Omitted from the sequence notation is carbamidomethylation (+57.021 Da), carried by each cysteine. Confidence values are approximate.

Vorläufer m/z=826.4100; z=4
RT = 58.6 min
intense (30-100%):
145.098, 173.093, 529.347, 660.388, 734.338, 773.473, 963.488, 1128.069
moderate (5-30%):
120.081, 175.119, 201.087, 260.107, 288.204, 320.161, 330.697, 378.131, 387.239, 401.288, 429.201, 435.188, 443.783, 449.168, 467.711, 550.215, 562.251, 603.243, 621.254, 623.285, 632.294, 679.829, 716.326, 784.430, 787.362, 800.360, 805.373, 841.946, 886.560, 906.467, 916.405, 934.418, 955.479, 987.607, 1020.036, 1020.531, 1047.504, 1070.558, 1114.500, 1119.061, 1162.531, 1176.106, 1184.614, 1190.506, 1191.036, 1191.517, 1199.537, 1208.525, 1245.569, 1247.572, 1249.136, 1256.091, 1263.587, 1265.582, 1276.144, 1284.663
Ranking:
1. TAFDDAIAELDTLNEDSYKDSTLIMQLLR with an M+1 precursor (fairly confident)
Formula: C143H229N35O52S | Matched intensity: 90% | Cleavages seen: 24 of 28 | Protein: 14-3-3 protein gamma (YWHAG, P61981) | Residues: 199-227 | Neutral mass: 3301.611 Da (M+1 peak) | Stretches of unproven order: T1-A2, S17-D20
Annotation:
  660.388 y(5)
  773.473 y(6)
  963.488 y(16)(2+)
  1128.069 y(19)(2+)
  529.347 y(4)
  173.093 b(2)
  734.338 b(7)
  145.098 a(2)
  934.418 b(9)
  288.204 y(2)
  1020.531 y(17)(2+) iso1
  621.254 b(6)
  886.560 y(7)
  1070.558 y(18)(2+)
  175.119 y(1)
  401.288 y(3)
  1184.614 y(20)(2+)
  1020.036 y(17)(2+)
  805.373 b(8)
  841.946 y(14)(2+)
  603.243 b(6)-H2O
  1284.663 y(22)(2+)
  1199.537 b(22)-H2O(2+)
  906.467 y(15)(2+)
  201.087 int AE
  716.326 b(7)-H2O
  1249.136 y(21)(2+)
  330.697 y(5)(2+)
  120.081 immonium F
  387.239 y(6)(2+)
  449.168 int AFDD
  916.405 b(9)-H2O
  787.362 b(8)-H2O
  1047.504 b(10)
  1162.531 b(11)
  784.430 y(13)(2+)
  1176.106 y(20)-NH3(2+)
  987.607 y(8)
  1119.061 y(19)-H2O(2+)
  1276.144 y(22)-NH3(2+)
  429.201 int AELD
  550.215 b(5)
  320.161 b(3)
  1245.569 b(12)-H2O
  1263.587 b(12)
  1114.500 b(20)(2+)
  378.131 int FDD
  443.783 y(7)(2+)
  260.107 int MQ
  435.188 b(4)

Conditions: Material from Homo sapiens was analysed. The enzyme used for digestion was trypsin. Method used for fragmentation: HCD.